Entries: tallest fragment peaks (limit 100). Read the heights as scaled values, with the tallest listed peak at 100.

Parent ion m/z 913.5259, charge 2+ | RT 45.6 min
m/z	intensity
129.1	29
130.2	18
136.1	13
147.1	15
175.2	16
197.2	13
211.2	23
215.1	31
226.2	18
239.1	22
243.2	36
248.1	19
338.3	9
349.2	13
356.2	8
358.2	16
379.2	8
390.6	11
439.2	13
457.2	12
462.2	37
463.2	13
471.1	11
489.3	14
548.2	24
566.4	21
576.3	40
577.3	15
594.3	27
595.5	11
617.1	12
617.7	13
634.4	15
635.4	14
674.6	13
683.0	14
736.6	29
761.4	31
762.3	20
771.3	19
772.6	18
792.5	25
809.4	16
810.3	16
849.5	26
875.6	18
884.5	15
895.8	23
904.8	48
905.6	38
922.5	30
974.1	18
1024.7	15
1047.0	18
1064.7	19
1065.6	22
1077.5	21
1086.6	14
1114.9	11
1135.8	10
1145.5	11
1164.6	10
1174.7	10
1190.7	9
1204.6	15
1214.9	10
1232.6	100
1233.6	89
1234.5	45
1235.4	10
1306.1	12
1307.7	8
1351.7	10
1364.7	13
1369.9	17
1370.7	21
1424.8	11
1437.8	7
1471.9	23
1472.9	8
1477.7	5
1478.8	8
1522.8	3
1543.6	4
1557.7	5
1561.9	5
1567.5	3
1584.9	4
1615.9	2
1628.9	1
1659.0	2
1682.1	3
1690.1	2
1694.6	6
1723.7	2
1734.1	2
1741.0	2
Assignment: EIITHPLFIKGDITTK (confident, 99%)
Formula: C85H140N20O24 | Calculated monoisotopic mass: 1825.0349 Da | Backbone bonds with an ion: 12 of 15 | From protein: Propionyl-CoA carboxylase alpha chain, mitochondrial (pcca.L, A0A1L8HH71) | Taxon: Xenopus laevis | Observed mass: 1825.037 Da
Ions assigned: y1-H2O 129.1; y1 147.1; a2 215.1; b2 243.2; y2 248.1; b3-H2O 338.3; y3 349.2; b3 356.2; b4-H2O 439.2; b4 457.2; y4 462.2; y4 iso1 463.2; a5 566.4; b5-H2O 576.3; b5 594.3; b5 iso1 595.5; y6 634.4; b12^2 683.0; y14^2 792.5; y8 875.6; precursor-H2O^2 904.8; b9 1064.7; y10 1135.8; b10-H2O 1174.7; y11 1232.6; y11 iso1 1233.6; y12-H2O 1351.7; b12 1364.7; y12 1369.9; b13 1477.7; b14-NH3 1561.9

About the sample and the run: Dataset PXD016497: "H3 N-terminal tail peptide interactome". The sample was taken from Xenopus laevis. Conditions of this sample: material: egg extract; extract: biotinylated H3.3 N-terminal tail peptide pull-down, streptavidin beads. For digestion, trypsin was used. Note that the data were acquired on Orbitrap Fusion with HCD fragmentation. Fragment masses are of low resolution, good to about 0.5 m/z.